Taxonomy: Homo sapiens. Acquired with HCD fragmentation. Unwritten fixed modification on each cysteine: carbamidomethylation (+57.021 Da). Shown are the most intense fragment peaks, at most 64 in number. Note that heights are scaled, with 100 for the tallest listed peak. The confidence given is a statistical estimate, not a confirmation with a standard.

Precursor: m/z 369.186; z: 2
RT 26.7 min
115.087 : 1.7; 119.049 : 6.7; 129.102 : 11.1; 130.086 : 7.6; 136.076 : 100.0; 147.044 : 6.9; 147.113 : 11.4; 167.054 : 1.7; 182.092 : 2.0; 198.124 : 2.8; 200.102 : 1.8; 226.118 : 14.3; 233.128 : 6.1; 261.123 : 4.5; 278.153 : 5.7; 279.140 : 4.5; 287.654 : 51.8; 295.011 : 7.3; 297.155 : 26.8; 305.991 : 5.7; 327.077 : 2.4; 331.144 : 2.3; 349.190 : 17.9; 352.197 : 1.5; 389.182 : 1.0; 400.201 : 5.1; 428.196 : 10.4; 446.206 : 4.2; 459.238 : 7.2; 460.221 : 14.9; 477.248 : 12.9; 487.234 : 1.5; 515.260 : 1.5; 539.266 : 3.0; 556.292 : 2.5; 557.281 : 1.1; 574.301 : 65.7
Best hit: YPQAMK, probability 98%
PTMs: none
Theoretical neutral mass: 736.3578 Da
Explained intensity: 87%
Protein's organism: Homo sapiens
Precursor neutral mass: 736.357 Da
Residues the ladder does not order: none
Fragment assignments: 129.10 [y1-H2O], 130.09 [y1-NH3], 136.08 [imm(Y)], 147.11 [y1], 198.12 [internal PQ-CO], 200.10 [internal QA], 226.12 [internal PQ], 233.13 [a2], 261.12 [b2], 278.15 [y2], 279.14 [y5-NH3 2+], 287.65 [y5 2+], 297.16 [internal PQA], 331.14 [internal QAM], 349.19 [y3], 389.18 [b3], 428.20 [internal PQAM], 459.24 [y4-H2O], 460.22 [b4], 477.25 [y4], 574.30 [y5]